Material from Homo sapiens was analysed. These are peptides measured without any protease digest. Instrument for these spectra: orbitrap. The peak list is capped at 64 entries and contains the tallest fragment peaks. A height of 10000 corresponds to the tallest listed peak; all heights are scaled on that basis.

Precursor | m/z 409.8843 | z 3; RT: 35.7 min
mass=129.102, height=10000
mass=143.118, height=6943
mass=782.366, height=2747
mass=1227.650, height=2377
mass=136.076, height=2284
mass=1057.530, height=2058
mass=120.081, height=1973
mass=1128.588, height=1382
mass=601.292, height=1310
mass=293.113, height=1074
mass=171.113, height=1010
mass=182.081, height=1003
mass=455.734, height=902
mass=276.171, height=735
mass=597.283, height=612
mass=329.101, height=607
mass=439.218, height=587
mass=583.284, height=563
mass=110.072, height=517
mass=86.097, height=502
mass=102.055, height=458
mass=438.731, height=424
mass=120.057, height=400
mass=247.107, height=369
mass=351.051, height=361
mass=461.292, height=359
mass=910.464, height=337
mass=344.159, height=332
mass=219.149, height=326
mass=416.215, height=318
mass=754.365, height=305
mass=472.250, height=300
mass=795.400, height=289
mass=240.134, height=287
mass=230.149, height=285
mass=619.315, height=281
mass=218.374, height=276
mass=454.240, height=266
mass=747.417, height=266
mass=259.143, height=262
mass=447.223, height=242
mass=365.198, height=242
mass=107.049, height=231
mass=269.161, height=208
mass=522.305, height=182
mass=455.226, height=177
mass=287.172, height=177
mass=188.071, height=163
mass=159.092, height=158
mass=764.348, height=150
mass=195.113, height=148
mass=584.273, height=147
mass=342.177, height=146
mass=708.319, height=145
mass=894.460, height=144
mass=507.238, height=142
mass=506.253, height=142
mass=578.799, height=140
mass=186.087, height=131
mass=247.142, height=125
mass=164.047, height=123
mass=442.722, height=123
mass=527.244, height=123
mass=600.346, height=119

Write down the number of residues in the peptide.
Residue count: 11.

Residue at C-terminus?
Y, tyrosine.

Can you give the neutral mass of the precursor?
The neutral mass is 1226.631 Da, from (m/z − 1.00728) × 3.

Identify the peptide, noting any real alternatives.
AVFKGQGTKEY - 0.99

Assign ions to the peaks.
ion	m/z
y1+	182.081
y3+	439.218
y5+	597.283
y7+	782.366
y8+	910.464
y8++	455.734
y9+	1057.530
y10++	578.799
b2+	171.113
y2-H2O+	293.113
y6-NH3+	708.319
y8-NH3++	447.223
a2+	143.118
GQ internal	186.087
VF-CO internal	219.149
TK internal	230.149
VF internal	247.142
GTK-H2O internal	269.161
FK internal	276.171
GTK internal	287.172
GQGT internal	344.159
GTKE internal	416.215
imm. E	102.055
imm. F	120.081
imm. Y	136.076

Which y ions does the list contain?
y1, y3, y5, y7, y8, y9 and y10.